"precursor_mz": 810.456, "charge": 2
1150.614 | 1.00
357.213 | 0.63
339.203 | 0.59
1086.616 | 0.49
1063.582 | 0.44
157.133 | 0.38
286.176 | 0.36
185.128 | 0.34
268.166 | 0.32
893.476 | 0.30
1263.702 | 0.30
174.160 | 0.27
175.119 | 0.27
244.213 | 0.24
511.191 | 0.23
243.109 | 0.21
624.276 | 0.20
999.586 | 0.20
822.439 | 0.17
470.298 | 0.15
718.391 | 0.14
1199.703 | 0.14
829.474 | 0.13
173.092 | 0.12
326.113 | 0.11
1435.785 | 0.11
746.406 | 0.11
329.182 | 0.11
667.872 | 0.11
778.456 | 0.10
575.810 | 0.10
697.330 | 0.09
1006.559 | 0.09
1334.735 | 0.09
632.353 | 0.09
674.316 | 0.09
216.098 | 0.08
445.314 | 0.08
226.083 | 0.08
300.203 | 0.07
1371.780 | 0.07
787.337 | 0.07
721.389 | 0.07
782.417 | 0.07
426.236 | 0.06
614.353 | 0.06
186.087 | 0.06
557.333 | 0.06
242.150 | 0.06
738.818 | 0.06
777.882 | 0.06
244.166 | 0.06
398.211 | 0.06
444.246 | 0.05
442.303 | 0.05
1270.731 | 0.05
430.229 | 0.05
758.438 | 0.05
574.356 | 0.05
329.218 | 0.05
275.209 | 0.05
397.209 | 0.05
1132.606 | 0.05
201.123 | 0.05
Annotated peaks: 1150.614 = y11+, 357.213 = b4+, 339.203 = b4-H2O+, 1086.616 = y11-CH4SO+, 1063.582 = y10+, 157.133 = a2+, 286.176 = b3+, 185.128 = b2+, 268.166 = b3-H2O+, 893.476 = y8+, 1263.702 = y12+, 999.586 = y10-CH4SO+, 822.439 = y7+, 470.298 = b5+, 718.391 = y14++, 1199.703 = y12-CH4SO+, 829.474 = y8-CH4SO+, 173.092 = int TA, 1435.785 = y14+, 329.182 = int AISG, 667.872 = y13++, 778.456 = precursor-CH4SO++, 575.810 = y11++, 1006.559 = y9+, 1334.735 = y13+, 632.353 = y12++, 445.314 = y4+, 1371.780 = y14-CH4SO+, 721.389 = y6+, 614.353 = b7+, 557.333 = b6+, 242.150 = int GLA, 442.303 = a5+, 1270.731 = y13-CH4SO+, 758.438 = y7-CH4SO+, 574.356 = y5+, 329.218 = a4+, 275.209 = y2+, 1132.606 = y11-H2O+, 201.123 = int IS
ID: AITAISGLATM(ox)EGLKK 0.99
Modified residues: oxidation on M11
Bond coverage: 12 of 15
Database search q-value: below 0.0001
Protein match: Uncharacterized protein (EHI_068510, C4LU42)

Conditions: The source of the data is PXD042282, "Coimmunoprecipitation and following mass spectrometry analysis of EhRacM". Sample: Entamoeba histolytica HM-1:IMSS. Conditions of this sample: strain: HM-1:IMSS; material: trophozoites; genotype: HA-EhRacM overexpression; treatment: DSP crosslinking; medium: BIS medium; extract: anti-HA co-immunoprecipitation eluate. Digested with trypsin. The data come from Orbitrap Fusion Lumos.